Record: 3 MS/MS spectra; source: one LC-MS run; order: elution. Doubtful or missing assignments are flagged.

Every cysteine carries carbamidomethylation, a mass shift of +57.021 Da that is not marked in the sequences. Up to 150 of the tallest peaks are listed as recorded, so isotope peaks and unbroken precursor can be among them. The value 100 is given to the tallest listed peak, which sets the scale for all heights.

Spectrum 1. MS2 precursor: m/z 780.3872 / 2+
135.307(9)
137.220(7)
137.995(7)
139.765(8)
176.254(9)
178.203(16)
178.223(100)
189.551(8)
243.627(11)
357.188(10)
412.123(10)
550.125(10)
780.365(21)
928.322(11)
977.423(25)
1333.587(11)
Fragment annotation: y8 (977.423), y10 +NK[+114.0429] (1333.587)
Top candidate: LLNK[+114.0429]PENCCGLK
Confidence: tentative

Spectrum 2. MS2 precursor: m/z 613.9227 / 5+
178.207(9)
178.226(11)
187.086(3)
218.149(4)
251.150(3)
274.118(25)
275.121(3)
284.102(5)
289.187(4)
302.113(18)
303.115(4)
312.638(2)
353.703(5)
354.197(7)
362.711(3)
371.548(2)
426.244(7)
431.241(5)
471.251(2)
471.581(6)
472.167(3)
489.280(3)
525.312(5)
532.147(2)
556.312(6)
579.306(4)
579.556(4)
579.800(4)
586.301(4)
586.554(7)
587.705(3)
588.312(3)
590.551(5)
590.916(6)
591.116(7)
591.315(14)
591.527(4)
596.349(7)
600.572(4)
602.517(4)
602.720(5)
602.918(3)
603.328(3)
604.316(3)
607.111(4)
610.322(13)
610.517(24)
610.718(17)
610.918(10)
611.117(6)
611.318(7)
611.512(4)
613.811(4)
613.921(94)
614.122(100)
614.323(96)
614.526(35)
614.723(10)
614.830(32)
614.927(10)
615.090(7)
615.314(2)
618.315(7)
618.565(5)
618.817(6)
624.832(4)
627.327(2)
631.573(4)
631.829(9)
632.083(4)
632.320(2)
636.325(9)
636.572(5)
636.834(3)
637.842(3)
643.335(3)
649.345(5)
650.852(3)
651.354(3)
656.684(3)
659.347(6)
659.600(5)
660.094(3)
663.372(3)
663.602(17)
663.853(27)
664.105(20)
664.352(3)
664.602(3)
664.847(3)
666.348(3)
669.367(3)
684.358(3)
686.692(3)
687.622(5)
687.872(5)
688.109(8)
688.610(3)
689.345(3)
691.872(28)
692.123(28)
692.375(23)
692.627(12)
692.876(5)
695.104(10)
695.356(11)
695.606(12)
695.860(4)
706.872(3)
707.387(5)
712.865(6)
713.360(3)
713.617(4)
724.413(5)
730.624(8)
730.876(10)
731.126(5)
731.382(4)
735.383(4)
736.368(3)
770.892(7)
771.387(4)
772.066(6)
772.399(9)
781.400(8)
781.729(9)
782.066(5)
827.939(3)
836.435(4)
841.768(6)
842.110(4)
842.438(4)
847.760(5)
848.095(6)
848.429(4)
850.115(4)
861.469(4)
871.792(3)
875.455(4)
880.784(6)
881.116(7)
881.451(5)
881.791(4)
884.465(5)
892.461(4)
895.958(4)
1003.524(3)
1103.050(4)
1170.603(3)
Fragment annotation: y2 +AK (218.149), y3 +A (289.187), y4 +H (426.244), y5 +V (525.312), y6 +A (596.349), y7 +Q (724.413), y7++ (362.711), y8 +H (861.469), y8++ (431.241), y10++ +HL (556.312), y11++ +H (624.832), y12+++ +Y (471.251), y13++ +E (770.892), y21+++ (884.465), y23^5 +WI (590.916), b2 +DW (302.113), b12++ (827.939), b16++ (1103.050), b17+++ +H (781.400), b19+++ +QA (847.760), b20+++ +V (880.784), y7-NH3 (707.387), y7-NH3++ (354.197), b2-H2O (284.102), a2 (274.118), parent-H2O^5 (610.322), parent-NH3^5 (610.517), parent^5 (613.921), a2 isotope (275.121), b2 isotope (303.115), y23^5 isotope (591.116), y23^5 2nd isotope (591.315), parent-NH3^5 isotope (610.718), parent-NH3^5 2nd isotope (610.918), parent-NH3^5 3rd isotope (611.117), parent^5 isotope (614.122), parent^5 2nd isotope (614.323), parent^5 3rd isotope (614.526), b17+++ isotope (781.729), b17+++ 2nd isotope (782.066), b19+++ isotope (848.095), b19+++ 2nd isotope (848.429), b20+++ isotope (881.116), b20+++ 2nd isotope (881.451), b20+++ 3rd isotope (881.791)
Top candidate: DWIK[+114.0429]DRVEQIKEYHHLHQAVHAAK
Confidence: tentative
Close rivals: DWIKDRVEQIK[+114.0429]EYHHLHQAVHAAK - tentative
The peaks do not settle the modification site.
Species: Homo sapiens

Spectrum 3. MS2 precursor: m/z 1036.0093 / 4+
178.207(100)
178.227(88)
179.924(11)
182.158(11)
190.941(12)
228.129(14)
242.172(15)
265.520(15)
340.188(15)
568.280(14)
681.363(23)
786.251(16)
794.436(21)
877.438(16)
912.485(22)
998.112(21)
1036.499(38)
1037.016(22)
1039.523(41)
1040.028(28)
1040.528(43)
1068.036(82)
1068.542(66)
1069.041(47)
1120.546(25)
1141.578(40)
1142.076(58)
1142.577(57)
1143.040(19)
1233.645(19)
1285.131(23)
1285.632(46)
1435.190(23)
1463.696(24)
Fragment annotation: y8 (1120.546), y9 +I (1233.645), y18++ (1039.523), y19++ +G (1068.036), y20++ +F (1141.578), y23++ +GTE (1285.131), b5 (568.280), b6 +L (681.363), b7 +L (794.436), int PEL (340.188), y18++ isotope (1040.028), y18++ 2nd isotope (1040.528), y19++ isotope (1068.542), y19++ 2nd isotope (1069.041), y20++ isotope (1142.076), y20++ 2nd isotope (1142.577), y23++ isotope (1285.632)
Top candidate: INNPELLGQYMIDAGTEFGPGTAYGNALIKCGETQK[+114.0429]R
Confidence: fair
Close rivals: INNPELLGQYMIDAGTEFGPGTAYGNALIK[+114.0429]CGETQKR - speculative
The peaks do not settle the modification site.
Species: Homo sapiens

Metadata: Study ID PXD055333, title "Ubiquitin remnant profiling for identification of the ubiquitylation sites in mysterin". The sample comes from Homo sapiens. The sample: strain: HEK293T; material: cells; genotype: mysterin RZ finger mutant (H4509A) overexpression; extract: K-ε-GG ubiquitin remnant peptide enrichment. The peptides come from proteins digested with trypsin. The instrument was Orbitrap Fusion Lumos, and the fragmentation method was HCD.